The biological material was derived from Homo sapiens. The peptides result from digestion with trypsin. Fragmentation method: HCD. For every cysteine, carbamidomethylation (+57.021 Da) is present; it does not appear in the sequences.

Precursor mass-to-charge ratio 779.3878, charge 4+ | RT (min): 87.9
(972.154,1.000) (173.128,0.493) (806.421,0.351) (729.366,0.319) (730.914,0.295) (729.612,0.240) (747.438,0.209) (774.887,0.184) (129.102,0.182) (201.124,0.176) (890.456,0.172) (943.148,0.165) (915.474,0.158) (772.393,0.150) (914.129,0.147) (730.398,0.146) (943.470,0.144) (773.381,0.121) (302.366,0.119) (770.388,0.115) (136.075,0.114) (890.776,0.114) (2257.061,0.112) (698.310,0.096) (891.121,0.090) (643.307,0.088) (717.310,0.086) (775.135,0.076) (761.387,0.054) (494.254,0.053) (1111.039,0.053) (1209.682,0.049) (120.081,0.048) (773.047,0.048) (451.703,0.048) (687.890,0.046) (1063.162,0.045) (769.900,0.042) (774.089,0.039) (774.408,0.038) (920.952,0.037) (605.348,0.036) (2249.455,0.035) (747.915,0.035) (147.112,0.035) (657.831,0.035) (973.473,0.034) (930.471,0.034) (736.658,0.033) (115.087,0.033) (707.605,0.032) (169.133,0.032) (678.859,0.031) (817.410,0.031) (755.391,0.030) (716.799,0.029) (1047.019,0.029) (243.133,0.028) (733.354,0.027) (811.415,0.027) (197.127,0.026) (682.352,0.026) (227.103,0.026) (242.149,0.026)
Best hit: SISSAHDTRGSSVPENDRLASIAAELQFR
Confidence in the match: 0.90
PTMs: none
Error: -8.6 ppm
Share of listed intensity explained: 57%
From protein: Mitogen-activated protein kinase kinase kinase 4 (MAP3K4, Q9Y6R4)
Position in protein: 1217-1245
Protein's organism: Homo sapiens
Precursor neutral mass: 3113.522 Da
Order not shown by the fragments: S1-I2, H6-D7, T8-V13, P14-D17, R18-R29
Marked peaks: 120.081 imm F | 169.133 VP-CO internal | 173.128 a2 | 197.127 VP internal | 201.124 b2 | 227.103 PE internal | 242.149 LQ internal | 243.133 EL internal | 643.307 b13++ | 687.890 y12++ | 698.310 b7 | 707.605 y26++++ | 729.366 y27++++ | 729.612 y27++++ isotope | 774.887 parent-H2O++++ | 775.135 parent-NH3++++ | 806.421 y22+++ | 817.410 y7-NH3 | 890.456 y24+++ | 914.129 y25+++ | 915.474 y16++ | 943.148 y26+++ | 972.154 y27+++